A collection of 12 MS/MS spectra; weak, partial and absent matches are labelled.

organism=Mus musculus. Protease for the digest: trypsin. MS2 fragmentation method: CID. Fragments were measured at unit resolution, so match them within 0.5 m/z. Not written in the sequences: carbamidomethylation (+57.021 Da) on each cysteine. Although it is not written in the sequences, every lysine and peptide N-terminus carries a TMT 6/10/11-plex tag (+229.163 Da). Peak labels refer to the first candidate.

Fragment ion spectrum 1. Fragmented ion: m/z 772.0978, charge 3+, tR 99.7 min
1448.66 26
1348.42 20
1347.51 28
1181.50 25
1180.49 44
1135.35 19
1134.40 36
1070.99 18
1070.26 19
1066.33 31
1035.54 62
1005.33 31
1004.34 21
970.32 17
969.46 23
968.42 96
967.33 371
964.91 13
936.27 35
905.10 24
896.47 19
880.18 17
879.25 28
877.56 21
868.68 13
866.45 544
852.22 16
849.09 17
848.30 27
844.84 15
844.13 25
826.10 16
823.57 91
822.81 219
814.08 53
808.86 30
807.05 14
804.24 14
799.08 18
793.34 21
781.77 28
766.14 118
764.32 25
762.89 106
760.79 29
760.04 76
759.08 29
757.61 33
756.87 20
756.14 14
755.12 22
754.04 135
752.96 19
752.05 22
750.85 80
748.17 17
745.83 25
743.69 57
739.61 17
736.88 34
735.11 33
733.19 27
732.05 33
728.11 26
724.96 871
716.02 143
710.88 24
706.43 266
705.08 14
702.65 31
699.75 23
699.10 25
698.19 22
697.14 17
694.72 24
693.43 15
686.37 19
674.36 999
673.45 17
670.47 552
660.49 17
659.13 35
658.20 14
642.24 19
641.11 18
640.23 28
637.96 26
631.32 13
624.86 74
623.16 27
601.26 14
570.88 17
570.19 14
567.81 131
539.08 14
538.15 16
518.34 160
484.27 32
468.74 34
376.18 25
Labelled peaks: y6 (670.47), y8 (866.45), y9 (967.33), y10 (1066.33), y11 (1180.49), y12^2 (640.23), b6 (879.25), b7 (936.27), b8 (1035.54), b8^2 (518.34), b9 (1134.40), b9^2 (567.81), b10^2 (624.86), b11 (1347.51), b11^2 (674.36), b12 (1448.66), b12^2 (724.96), b14^2 (822.81), b12-H2O^2 (716.02), precursor-H2O^3 (766.14), b6 M+1 (880.18), y9 M+1 (968.42), b9 M+1 (1135.35), y11 M+1 (1181.50), b11 M+1 (1348.42)
Sequence: QTAAMFGVVNVTPVPGDLLR
Probability correct: 0.99
Modified residues: only the fixed ones | Elemental formula: C101[13C]4H173N26[15N]O29S | Calculated monoisotopic mass: 2313.2718 Da | Protein match: Tau-tubulin kinase 1 (Ttbk1, Q6PCN3)

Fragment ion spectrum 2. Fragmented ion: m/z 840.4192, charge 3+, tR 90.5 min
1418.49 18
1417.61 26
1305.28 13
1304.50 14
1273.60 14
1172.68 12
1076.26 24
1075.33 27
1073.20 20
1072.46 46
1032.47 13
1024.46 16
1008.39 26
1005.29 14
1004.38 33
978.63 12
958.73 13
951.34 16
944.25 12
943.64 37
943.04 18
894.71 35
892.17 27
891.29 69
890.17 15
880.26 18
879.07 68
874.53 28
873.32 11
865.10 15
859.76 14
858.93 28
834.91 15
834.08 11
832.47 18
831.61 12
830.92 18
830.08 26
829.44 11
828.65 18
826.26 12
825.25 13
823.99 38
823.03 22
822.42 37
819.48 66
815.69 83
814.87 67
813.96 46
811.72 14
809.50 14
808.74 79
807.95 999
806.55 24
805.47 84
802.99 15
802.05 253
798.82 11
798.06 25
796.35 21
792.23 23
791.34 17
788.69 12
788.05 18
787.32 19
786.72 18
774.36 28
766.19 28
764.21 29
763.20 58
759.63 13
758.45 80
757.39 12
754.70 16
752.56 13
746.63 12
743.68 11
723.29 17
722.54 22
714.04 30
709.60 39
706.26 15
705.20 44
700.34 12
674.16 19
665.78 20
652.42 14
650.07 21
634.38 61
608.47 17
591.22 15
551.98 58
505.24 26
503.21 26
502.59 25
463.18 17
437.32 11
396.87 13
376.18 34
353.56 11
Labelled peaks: y1 (376.18), y2 (505.24), y4 (763.20), y5 (891.29), y7 (1075.33), y12^2 (815.69), b11^2 (758.45), b12^2 (814.87), b16^2 (1072.46), b4-H2O (705.20), b5-H3PO4 (792.23), b13-H3PO4^2 (830.08), precursor-H3PO4^3 (807.95), b4-H2O M+1 (706.26), y4 M+1 (764.21), y5 M+1 (892.17)
Sequence: RSYSS[Phospho]PDITQALQEEEK
Probability correct: 0.60
Close rivals: RS[Phospho]YSSPDITQALQEEEK (0.15); RSYS[Phospho]SPDITQALQEEEK (0.15); RSY[Phospho]SSPDITQALQEEEK (0.05)
Protein match: Ubiquitin carboxyl-terminal hydrolase 8 (Usp8, Q80U87)

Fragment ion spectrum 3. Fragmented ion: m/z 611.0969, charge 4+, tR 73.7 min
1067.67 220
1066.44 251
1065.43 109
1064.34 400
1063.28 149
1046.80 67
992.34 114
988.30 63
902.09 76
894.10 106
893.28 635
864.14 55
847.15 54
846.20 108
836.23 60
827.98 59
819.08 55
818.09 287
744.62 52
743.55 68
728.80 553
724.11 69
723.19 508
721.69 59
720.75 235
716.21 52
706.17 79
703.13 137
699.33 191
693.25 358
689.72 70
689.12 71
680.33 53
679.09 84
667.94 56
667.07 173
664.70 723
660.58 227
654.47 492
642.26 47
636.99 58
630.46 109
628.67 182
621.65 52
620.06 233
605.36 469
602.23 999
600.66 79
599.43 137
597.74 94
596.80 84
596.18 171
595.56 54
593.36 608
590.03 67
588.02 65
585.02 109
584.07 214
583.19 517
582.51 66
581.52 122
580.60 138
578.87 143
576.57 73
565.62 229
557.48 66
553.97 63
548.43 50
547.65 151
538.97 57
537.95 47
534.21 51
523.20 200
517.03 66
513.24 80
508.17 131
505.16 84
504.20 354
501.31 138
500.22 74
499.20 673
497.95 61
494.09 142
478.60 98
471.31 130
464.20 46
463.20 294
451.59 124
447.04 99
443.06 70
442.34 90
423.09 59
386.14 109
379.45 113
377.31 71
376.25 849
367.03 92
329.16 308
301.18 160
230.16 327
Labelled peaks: y1 (376.25), y2 (463.20), y3 (534.21), y7^2 (501.31), y12^2 (743.55), b11^2 (664.70), y9^2 or b9^2 (593.36), b10-H2O^2 or y10-H2O^2 (620.06), y1 M+1 (377.31), y2 M+1 (464.20)
Sequence: EVGELQAQTAALPLEQASK
Probability correct: 0.99
Modified residues: only the fixed ones | Elemental formula: C101[13C]8H183N25[15N]2O35 | Calculated monoisotopic mass: 2440.3579 Da | Protein match: Spectrin beta chain (Sptbn4, Q8VIE5)

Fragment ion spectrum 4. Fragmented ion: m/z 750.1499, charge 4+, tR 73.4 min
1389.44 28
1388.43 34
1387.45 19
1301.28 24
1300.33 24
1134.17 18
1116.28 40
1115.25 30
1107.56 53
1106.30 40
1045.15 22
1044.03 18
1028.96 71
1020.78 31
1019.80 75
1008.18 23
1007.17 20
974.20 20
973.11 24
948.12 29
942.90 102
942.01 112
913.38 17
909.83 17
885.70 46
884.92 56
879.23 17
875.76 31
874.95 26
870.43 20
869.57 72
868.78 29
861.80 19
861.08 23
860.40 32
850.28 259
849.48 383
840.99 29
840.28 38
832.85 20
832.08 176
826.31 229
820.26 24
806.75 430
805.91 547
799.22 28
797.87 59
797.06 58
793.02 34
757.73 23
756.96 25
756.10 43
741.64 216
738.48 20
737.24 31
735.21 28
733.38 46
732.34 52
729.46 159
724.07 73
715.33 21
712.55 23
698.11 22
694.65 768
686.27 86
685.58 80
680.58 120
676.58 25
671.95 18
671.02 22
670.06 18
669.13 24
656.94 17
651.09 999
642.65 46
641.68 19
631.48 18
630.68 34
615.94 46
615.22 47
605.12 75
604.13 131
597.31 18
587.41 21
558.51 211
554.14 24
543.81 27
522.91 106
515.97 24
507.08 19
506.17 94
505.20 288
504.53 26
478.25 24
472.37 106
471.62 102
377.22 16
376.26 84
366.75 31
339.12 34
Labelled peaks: y1 (376.26), y2 (505.20), y3 (604.13), y4 (732.34), y6^2 (471.62), y11^2 (680.58), y14^2 (805.91), y15^2 (849.48), y16^2 (884.92), y17^2 (942.01), b8^2 (522.91), b9^2 (558.51), b11^2 (651.09), b12^2 (694.65), b6-H2O (826.31), y1 M+1 (377.22), y2 M+1 (506.17)
Sequence: IIADDSEAANASPGPVSSGSPLQVEK
Probability correct: 0.99
Modified residues: only the fixed ones | Elemental formula: C123[13C]8H215N31[15N]2O46 | Calculated monoisotopic mass: 2996.5708 Da | Protein match: A-kinase anchor protein SPHKAP (Sphkap, Q6NSW3)

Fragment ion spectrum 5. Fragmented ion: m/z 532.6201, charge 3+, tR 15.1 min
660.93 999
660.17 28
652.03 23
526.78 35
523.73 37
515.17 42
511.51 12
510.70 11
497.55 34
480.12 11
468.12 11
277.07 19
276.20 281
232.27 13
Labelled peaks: y2 (276.20), b11^2 (660.93), b11-H2O^2 (652.03), precursor-H2O^3 (526.78)
Sequence: GREPGAHSALDTR
Probability correct: 0.90
Modified residues: only the fixed ones | Elemental formula: C63[13C]4H111N22[15N]O22 | Calculated monoisotopic mass: 1594.8379 Da | Protein match: Secretogranin-1 (Chgb, P16014)

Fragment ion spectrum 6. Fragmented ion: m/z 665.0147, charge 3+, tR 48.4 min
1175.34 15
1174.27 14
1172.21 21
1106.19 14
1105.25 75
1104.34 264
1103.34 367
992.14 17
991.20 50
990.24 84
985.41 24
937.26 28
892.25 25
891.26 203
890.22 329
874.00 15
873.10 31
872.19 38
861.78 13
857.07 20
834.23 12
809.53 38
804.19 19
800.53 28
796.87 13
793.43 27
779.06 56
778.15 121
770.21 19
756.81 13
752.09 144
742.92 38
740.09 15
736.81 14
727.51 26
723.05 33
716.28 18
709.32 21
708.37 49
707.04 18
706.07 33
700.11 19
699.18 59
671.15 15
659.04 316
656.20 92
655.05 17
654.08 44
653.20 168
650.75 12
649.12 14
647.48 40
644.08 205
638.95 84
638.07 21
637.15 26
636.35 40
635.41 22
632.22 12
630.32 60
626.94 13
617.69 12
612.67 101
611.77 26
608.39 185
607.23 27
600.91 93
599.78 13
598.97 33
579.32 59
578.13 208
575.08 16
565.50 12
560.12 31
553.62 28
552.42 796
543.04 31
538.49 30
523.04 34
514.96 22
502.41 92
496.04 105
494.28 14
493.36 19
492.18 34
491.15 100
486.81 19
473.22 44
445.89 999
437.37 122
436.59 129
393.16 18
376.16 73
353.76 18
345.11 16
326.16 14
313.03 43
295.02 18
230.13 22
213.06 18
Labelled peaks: y1 (376.16), y2 (491.15), y3 (578.13), y6 (890.22), y6^2 (445.89), y7^2 (502.41), y9^2 (608.39), b5 (778.15), b7 (990.24), b7^2 (496.04), b8 (1103.34), b8^2 (552.42), b9^2 (600.91), b10^2 (644.08), b12^2 (752.09), y6-H2O (872.19), y7-H2O (985.41), b8-H2O^2 (543.04), b11-H2O^2 (699.18), precursor-H2O^3 (659.04), y2 M+1 (492.18), y3 M+1 (579.32), b5 M+1 (779.06), y6 M+1 (891.26), b7 M+1 (991.20), b8 M+1 (1104.34)
Sequence: LTSSCPDLPSQSDK
Probability correct: 0.99
Modified residues: only the fixed ones | Elemental formula: C78[13C]8H143N19[15N]2O30S | Calculated monoisotopic mass: 1992.0240 Da | Protein match: Syntaxin-17 (Stx17, Q9D0I4)

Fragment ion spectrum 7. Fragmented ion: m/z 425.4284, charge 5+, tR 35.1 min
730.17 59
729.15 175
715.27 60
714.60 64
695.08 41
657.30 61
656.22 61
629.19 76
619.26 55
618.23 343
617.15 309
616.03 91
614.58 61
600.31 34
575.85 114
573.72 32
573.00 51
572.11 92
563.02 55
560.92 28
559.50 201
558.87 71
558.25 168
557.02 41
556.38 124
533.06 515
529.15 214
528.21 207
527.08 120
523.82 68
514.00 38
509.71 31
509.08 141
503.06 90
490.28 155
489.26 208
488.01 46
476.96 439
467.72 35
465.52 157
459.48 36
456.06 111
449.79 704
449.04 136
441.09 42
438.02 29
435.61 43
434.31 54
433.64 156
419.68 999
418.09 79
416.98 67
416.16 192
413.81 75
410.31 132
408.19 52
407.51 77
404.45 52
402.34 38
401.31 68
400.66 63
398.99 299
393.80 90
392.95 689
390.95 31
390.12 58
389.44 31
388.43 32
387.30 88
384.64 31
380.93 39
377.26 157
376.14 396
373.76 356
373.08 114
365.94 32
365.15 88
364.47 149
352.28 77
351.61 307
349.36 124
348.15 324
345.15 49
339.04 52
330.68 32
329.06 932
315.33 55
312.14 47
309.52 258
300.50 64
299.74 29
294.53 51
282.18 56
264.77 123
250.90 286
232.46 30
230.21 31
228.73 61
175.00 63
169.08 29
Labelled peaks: y2 (312.14), y4 (456.06), y7^2 (348.15), b1 (390.12), b11^3 (476.96), b13^3 (533.06), b15^3 (575.85)
Sequence: CLLLHPAGHAEPAAGSHR
Probability correct: 0.99
Modified residues: only the fixed ones | Elemental formula: C89[13C]4H148N29[15N]O25S | Calculated monoisotopic mass: 2122.1057 Da | Protein match: ATPase WRNIP1 (Wrnip1, Q91XU0)

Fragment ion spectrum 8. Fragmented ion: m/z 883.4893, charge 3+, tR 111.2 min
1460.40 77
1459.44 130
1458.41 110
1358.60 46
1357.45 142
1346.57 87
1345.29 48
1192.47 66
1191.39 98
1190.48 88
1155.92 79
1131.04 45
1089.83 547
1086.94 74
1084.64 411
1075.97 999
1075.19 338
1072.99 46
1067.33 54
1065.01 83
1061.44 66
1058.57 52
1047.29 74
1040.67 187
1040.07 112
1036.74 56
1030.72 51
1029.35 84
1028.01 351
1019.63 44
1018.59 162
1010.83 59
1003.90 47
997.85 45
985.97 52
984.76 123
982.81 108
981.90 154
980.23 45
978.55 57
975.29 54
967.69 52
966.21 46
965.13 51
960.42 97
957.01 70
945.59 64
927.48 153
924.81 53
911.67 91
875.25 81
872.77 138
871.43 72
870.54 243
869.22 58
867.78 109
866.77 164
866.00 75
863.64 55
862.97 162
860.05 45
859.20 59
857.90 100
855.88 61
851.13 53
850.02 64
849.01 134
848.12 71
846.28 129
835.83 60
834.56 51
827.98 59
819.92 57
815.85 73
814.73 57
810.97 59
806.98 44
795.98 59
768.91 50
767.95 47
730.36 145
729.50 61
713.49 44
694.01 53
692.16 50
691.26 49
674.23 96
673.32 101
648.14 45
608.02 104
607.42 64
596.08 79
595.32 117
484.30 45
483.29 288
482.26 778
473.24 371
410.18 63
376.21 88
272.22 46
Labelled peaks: y2 (272.22), y4 (482.26), y5 (595.32), y11 (1190.48), y15^2 (810.97), y16^2 (846.28), b9^2 (608.02), b10^2 (673.32), b11^2 (730.36), b14^2 (870.54), b15^2 (927.48), b17^2 (1028.01), b17-H2O^2 (1018.59), b18-H2O^2 (1075.19), y4 M+1 (483.29)
Sequence: VEEEQLAEGMLPAILNSLPLPR
Probability correct: 0.90
Modified residues: only the fixed ones | Elemental formula: C115[13C]4H199N28[15N]O36S | Calculated monoisotopic mass: 2647.4458 Da | Protein match: Sodium/calcium exchanger 3 (Slc8a3, S4R2P9)

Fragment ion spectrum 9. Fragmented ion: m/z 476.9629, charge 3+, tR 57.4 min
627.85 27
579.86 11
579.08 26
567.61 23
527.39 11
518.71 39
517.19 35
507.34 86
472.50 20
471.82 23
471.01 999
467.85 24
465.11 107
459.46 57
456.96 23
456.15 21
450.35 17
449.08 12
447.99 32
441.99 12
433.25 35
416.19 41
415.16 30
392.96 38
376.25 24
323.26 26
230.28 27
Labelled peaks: y4 (416.19), y5 (517.19), y6^2 (323.26), b2 (456.15), b8^2 (507.34), b11^2 (627.85), precursor-H2O^3 (471.01)
Sequence: ILAVGTQTGALR
Probability correct: 0.90
Modified residues: only the fixed ones | Elemental formula: C60[13C]4H114N17[15N]O18 | Calculated monoisotopic mass: 1427.8663 Da | Protein match: Syntaxin-binding protein 5 (Stxbp5, Q8K400)

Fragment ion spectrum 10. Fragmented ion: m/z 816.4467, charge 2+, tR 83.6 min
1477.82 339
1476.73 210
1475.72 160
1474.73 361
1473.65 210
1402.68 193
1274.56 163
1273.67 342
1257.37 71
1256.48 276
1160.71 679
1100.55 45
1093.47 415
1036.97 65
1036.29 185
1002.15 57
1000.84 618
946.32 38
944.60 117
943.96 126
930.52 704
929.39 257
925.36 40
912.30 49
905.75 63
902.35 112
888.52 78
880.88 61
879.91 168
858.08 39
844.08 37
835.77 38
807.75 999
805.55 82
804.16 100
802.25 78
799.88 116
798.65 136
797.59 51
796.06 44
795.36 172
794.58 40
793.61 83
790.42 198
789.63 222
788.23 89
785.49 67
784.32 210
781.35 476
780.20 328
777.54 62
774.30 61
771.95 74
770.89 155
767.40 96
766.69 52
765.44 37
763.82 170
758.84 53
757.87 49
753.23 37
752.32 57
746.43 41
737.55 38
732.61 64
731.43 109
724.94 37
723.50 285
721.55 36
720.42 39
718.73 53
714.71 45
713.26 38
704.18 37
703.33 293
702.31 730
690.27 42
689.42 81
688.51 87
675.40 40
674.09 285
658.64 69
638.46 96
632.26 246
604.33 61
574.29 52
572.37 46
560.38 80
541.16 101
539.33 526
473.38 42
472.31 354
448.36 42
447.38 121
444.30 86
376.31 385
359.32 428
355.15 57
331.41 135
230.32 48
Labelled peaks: y1 (376.31), y2 (539.33), y3 (702.31), y5 (929.39), y6 (1000.84), y7 (1160.71), y8 (1273.67), b1 (359.32), b2 (472.31), b3 (632.26), b6 (930.52), b7 (1093.47), b8 (1256.48), a2 (444.30), a3 (604.33), a4 (675.40), precursor-H2O^2 (807.75), b2 M+1 (473.38), b8 M+1 (1257.37), y8 M+1 (1274.56)
Sequence: EICANIYYK
Probability correct: 0.99
Modified residues: only the fixed ones | Elemental formula: C69[13C]8H120N14[15N]2O20S | Calculated monoisotopic mass: 1630.8795 Da | Protein match: CST complex subunit STN1 (Stn1, Q8K2X3)

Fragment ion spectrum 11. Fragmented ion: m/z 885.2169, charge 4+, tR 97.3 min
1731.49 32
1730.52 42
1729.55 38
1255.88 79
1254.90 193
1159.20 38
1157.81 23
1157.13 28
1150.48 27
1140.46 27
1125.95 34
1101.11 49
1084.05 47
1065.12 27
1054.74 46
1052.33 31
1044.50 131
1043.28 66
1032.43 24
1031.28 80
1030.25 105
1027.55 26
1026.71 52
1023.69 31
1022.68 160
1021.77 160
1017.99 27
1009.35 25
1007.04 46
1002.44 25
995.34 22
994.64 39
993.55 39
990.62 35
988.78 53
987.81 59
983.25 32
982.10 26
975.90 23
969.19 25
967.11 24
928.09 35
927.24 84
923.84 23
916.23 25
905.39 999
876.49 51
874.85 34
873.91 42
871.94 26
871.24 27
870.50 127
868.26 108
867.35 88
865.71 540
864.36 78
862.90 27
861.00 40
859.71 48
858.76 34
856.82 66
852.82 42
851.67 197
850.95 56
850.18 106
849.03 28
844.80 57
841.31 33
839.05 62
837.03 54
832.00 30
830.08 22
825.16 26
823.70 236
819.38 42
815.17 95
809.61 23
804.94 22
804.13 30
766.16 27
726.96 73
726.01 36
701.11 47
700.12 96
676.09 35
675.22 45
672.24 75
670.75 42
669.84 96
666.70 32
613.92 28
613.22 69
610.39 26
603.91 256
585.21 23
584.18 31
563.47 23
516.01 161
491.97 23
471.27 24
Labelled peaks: y9 (1030.25), y9^2 (516.01), y16^2 (865.71), y19^2 (1157.13), b6 (850.18), b10^2 (669.84), b12^2 (905.39), b19^2 (1254.90), y17^2 or y27-H2O^3 (1044.50), y9 M+1 (1031.28)
Sequence: CTSGQSFEVILKPPSFDGVPEFNASLPR
Probability correct: 0.90
Modified residues: only the fixed ones | Elemental formula: C154[13C]8H251N37[15N]2O47S | Calculated monoisotopic mass: 3536.8379 Da | Protein match: Stathmin-4 (Stmn4, P63042)

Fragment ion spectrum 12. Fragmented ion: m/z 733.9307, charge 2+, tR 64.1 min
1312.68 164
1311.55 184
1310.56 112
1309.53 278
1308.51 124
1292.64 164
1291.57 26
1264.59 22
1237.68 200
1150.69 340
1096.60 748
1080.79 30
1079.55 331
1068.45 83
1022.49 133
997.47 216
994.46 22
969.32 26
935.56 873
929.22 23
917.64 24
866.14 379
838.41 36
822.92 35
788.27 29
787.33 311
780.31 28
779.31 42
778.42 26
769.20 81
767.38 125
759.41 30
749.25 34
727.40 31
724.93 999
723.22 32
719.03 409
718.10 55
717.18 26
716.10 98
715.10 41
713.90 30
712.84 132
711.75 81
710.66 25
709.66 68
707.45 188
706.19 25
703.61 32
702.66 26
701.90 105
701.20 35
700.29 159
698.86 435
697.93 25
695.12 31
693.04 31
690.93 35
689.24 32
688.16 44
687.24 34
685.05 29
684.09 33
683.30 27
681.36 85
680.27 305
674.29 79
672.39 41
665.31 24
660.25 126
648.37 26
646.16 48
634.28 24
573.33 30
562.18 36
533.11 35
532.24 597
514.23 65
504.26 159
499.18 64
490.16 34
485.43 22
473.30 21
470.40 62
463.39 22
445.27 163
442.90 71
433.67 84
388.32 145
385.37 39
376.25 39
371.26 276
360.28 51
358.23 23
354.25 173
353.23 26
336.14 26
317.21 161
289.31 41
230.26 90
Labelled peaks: y3 (371.26), y4 (470.40), y6 (680.27), y7 (767.38), y8 (838.41), y9 (935.56), y10 (1022.49), y11 (1079.55), y12 (1150.69), b1 (317.21), b2 (388.32), b3 (445.27), b4 (532.24), b6 (700.29), b7 (787.33), b9 (997.47), b10 (1096.60), b12 (1292.64), y3-H2O (353.23), y3-NH3 (354.25), y9-H2O (917.64), b4-H2O (514.23), a1 (289.31), a2 (360.28), a4 (504.26), precursor-H2O^2 (724.93), b4 M+1 (533.11), y6 M+1 (681.36), b6 M+1 (701.20), b7 M+1 (788.27)
Sequence: SAGSPASPLVPVR
Probability correct: 0.99
Modified residues: only the fixed ones | Elemental formula: C62[13C]4H112N17[15N]O19 | Calculated monoisotopic mass: 1465.8456 Da | Protein match: Potassium/sodium hyperpolarization-activated cyclic nucleotide-gated channel 3 (Hcn3, O88705)